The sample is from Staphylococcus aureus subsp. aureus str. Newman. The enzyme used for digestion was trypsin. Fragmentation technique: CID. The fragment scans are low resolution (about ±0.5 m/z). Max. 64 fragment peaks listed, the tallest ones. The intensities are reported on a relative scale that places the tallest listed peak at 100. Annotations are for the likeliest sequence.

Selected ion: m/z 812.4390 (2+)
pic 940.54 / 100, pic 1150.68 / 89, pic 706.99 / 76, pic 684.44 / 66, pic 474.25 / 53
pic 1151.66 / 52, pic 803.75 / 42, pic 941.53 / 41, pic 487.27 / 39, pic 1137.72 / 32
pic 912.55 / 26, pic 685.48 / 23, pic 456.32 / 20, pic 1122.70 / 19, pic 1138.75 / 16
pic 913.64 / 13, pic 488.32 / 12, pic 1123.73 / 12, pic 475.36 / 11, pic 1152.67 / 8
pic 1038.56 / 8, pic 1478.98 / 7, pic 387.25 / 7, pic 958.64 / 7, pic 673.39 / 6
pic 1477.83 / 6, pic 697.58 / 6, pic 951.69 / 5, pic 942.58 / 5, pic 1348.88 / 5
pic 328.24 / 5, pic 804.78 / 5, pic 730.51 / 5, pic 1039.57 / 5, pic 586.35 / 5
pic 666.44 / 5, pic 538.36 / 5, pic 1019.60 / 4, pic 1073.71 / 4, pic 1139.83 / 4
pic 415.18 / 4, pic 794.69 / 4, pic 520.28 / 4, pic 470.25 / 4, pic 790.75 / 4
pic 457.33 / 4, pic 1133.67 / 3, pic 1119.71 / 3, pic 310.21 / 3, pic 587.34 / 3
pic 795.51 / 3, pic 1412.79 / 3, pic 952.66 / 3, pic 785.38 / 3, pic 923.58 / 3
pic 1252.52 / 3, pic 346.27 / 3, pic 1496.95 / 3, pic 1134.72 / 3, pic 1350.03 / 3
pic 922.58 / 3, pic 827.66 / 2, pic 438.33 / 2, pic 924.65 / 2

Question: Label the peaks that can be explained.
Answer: {"456.32": "y4-H2O+", "470.25": "b5-NH3+", "474.25": "y4+", "475.36": "y4+ 13C", "487.27": "b5+", "488.32": "b5+ 13C", "586.35": "b6+", "587.34": "y5+", "666.44": "y6-H2O+", "673.39": "b7+", "684.44": "y6+", "685.48": "y6+ 13C", "803.75": "prec-H2O++", "912.55": "a10+", "922.58": "b10-H2O+", "923.58": "b10-NH3+", "940.54": "b10+", "941.53": "b10+ 13C", "951.69": "y9+", "952.66": "y9+ 13C", "1019.60": "b11-H2O+", "1038.56": "y10+", "1039.57": "y10+ 13C", "1119.71": "y11-H2O+", "1122.70": "a12+", "1133.67": "b12-NH3+", "1134.72": "b12-NH3+ 13C", "1137.72": "y11+", "1138.75": "y11+ 13C", "1150.68": "b12+", "1151.66": "b12+ 13C", "1348.88": "b14+", "1350.03": "b14+ 13C", "1477.83": "b15+"}

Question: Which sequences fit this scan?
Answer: RSGADVSGPIPLPTEK, very strong

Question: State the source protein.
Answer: Small ribosomal subunit protein uS10 (rpsJ, A6QJ93), residues 31 to 46.

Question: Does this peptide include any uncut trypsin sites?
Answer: 1 left uncut: after R1.

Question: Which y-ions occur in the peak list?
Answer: y4, y5, y6, y9, y10 and y11.

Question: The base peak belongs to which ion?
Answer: m/z 940.54: b10+, the first 10 residues (RSGADVSGPI), charge 1+.